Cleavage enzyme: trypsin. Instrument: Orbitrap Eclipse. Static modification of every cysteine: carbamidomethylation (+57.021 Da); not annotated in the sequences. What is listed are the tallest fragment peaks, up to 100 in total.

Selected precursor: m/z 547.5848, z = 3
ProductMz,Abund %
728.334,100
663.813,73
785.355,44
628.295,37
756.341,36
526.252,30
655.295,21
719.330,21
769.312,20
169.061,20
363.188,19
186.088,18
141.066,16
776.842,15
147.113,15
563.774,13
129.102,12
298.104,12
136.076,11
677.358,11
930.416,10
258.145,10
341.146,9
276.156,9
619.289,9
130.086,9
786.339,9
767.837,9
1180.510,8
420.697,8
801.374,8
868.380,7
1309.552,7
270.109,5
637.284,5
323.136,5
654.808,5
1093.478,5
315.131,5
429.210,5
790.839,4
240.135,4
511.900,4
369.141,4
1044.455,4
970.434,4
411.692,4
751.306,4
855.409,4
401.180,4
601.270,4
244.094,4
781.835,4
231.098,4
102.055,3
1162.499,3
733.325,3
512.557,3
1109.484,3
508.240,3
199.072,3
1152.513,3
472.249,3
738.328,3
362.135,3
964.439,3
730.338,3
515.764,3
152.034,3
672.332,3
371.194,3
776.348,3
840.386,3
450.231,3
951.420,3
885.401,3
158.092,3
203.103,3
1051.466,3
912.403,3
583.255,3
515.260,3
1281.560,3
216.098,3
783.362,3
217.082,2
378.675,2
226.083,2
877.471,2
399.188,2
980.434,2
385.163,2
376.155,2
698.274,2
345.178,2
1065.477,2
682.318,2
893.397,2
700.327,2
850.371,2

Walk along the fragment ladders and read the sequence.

Converting the precursor at m/z 547.5848 (3+) to neutral mass gives 1639.733 Da.

With water plus a proton (19.018) as the starting point, the y ladder from the C-terminus reads:
y1 147.113: +128.095 = K
y2 276.156: +129.043 = E
y3 363.188: +87.032 = S
y4 526.252: +163.064 = Y
y5 655.295: +129.043 = E
y6 756.341: +101.046 = T
y7 855.409: +99.068 = V
y8 970.434: +115.025 = D
From the last y ion up to MH+: 670.31 = a stretch that the mass alone does not identify

b ladder (N-terminus first), start = proton (1.007):
b2 186.088: +185.081 = perhaps A + N, or G + Q (order unknown)
b3 315.131: +129.043 = E
b? 786.339: +471.208 = a stretch that the mass alone does not identify
b? 885.401: +99.062 = V

The complement of y 970.434 lies 356.18 from b 315.131: a stretch that the mass alone does not identify

Putting the steps together: [185.081]E[356.18]DVTEYSEK. This is not a full sequence.

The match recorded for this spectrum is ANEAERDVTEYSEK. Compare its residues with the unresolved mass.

185.081 = AN (calculated 185.080)
356.18 = AER (calculated 356.181)
Total: 1639.733 Da calculated, 1639.733 Da from the precursor.

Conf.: almost certain, 99%
Peak identities: 147.11 -> y1, 276.16 -> y2, 363.19 -> y3, 526.25 -> y4, 655.30 -> y5, 756.34 -> y6, 378.68 -> y6^2, 855.41 -> y7, 970.43 -> y8, 563.77 -> y9^2, 628.30 -> y10^2, 663.81 -> y11^2, 728.33 -> y12^2, 785.36 -> y13^2, 186.09 -> b2, 315.13 -> b3, 786.34 -> b7, 885.40 -> b8, 129.10 -> y1-H2O, 130.09 -> y1-NH3, 258.15 -> y2-H2O, 345.18 -> y3-H2O, 508.24 -> y4-H2O, 637.28 -> y5-H2O, 738.33 -> y6-H2O, 619.29 -> y10-H2O^2, 654.81 -> y11-H2O^2, 719.33 -> y12-H2O^2, 776.35 -> y13-H2O^2, 776.84 -> y13-NH3^2, 169.06 -> b2-NH3, 298.10 -> b3-NH3, 369.14 -> b4-NH3, 769.31 -> b7-NH3, 385.16 -> b7-NH3^2, 868.38 -> b8-NH3, 158.09 -> a2, 199.07 -> internal-SE-H2O, 203.10 -> internal-TE-CO, 216.10 -> internal-NE-CO, 217.08 -> internal-SE, 226.08 -> internal-NE-H2O, 231.10 -> internal-TE, 244.09 -> internal-NE, 401.18 -> internal-ERD, 472.25 -> internal-RDVT, 102.06 -> imm. E, 136.08 -> imm. Y